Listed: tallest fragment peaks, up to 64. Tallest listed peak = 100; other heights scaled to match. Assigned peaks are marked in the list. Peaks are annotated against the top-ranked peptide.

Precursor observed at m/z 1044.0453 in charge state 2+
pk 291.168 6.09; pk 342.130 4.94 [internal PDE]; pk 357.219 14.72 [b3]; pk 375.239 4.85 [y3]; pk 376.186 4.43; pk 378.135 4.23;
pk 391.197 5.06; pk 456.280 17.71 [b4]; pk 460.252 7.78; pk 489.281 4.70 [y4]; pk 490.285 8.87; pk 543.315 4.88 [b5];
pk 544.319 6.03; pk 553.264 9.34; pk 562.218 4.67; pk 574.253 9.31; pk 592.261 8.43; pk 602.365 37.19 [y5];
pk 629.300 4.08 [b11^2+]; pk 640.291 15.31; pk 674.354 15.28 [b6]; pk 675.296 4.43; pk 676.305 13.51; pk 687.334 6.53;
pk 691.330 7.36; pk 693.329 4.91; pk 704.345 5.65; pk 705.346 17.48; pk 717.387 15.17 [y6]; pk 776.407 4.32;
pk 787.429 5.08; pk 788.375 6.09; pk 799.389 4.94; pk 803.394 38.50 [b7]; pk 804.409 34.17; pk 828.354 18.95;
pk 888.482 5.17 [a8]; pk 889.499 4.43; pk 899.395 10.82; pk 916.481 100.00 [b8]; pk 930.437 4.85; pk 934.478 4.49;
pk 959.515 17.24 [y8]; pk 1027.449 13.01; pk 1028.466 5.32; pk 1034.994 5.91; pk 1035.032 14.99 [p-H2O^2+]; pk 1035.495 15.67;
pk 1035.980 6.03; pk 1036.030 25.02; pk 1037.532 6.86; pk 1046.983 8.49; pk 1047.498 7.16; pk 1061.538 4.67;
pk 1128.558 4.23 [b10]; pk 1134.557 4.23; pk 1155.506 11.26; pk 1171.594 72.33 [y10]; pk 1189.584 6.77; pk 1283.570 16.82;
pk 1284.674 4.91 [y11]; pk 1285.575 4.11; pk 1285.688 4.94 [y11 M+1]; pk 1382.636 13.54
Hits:
* KIDVSMEIPDEIDLNSLR | about even
* KLDVSMEIPDEIDLNSLR | about even
Leucine and isoleucine cannot be told apart here.
Observed mass: 2086.076 Da

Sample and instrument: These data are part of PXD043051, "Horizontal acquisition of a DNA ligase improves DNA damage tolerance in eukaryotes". Sample source (organism): Adineta vaga. Sample conditions: material: whole animal soluble protein extract. The peptides result from digestion with trypsin. Data were collected on timsTOF Pro.